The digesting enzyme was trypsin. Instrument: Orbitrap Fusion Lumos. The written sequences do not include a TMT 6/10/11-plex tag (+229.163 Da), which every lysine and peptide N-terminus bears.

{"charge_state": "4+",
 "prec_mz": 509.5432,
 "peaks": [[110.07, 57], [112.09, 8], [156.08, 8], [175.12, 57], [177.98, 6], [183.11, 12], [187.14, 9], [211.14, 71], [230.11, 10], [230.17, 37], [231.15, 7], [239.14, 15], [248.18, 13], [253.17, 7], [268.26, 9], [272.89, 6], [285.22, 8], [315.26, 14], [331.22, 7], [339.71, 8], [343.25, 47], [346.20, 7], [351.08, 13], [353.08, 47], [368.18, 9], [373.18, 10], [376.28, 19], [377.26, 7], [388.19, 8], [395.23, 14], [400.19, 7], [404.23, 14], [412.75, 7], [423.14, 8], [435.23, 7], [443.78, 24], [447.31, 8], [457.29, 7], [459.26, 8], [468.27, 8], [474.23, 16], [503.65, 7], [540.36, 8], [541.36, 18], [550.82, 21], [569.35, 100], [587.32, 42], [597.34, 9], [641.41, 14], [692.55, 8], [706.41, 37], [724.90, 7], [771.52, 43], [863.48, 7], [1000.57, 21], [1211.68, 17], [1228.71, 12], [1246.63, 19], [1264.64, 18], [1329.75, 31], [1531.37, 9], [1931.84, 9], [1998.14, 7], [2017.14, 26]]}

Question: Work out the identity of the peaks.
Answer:
* 110.07 = immonium H
* 112.09 = immonium R-NH3
* 175.12 = y1
* 230.11 = internal TQ
* 230.17 = cleaved tag
* 315.26 = a1
* 331.22 = y2
* 343.25 = b1
* 377.26 = y6-H2O++
* 395.23 = b5-H2O++
* 404.23 = b5++
* 443.78 = y7++
* 459.26 = b6-H2O++
* 468.27 = b6++
* 540.36 = y4-NH3
* 541.36 = a3
* 550.82 = y9++
* 569.35 = b3
* 641.41 = y5-NH3
* 706.41 = b4
* 724.90 = y12-H2O++
* 771.52 = y6
* 1211.68 = y10-NH3
* 1228.71 = y10
* 1246.63 = b9-H2O
* 1264.64 = b9
* 1329.75 = y11

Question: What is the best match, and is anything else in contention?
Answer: LPEHTQVDDLTLLRR 99%

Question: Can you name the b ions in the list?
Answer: b1, b3, b4, b5, b6 and b9.

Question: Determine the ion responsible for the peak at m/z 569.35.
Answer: The peak at m/z 569.35 is assigned to b3, which represents the first 3 residues (LPE), charge 1+.

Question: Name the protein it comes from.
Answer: Translation initiation factor eIF2B subunit delta (EIF2B4, A0A8C0S5B2), residues 166 to 180.

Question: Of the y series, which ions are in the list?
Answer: y1, y2, y6, y7, y9, y10 and y11.